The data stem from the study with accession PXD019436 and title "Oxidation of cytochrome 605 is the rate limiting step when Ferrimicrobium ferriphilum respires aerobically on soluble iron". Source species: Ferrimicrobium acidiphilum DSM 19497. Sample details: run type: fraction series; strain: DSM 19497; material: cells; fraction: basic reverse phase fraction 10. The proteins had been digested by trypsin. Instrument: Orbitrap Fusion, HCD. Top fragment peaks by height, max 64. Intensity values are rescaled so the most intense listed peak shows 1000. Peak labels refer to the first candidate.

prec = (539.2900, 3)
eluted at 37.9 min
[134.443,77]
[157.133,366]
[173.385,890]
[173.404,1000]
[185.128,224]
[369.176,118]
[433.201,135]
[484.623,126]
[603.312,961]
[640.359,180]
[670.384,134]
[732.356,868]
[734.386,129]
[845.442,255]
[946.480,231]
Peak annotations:
y3: 433.20
y5: 603.31
y6: 732.36
y7: 845.44
y8: 946.48
b2: 185.13
b7: 670.38
a2: 157.13
Hits: {"ALESLGVTLEGLREE": "strong"}
Modifications: none; Matched intensity: 56%; Source protein: ATP-dependent Clp protease ATP-binding subunit ClpC1 (clpC1, A0A0D8FUM5); Location: 61-75; Species: Ferrimicrobium acidiphilum; Termini: one end was not made by the enzyme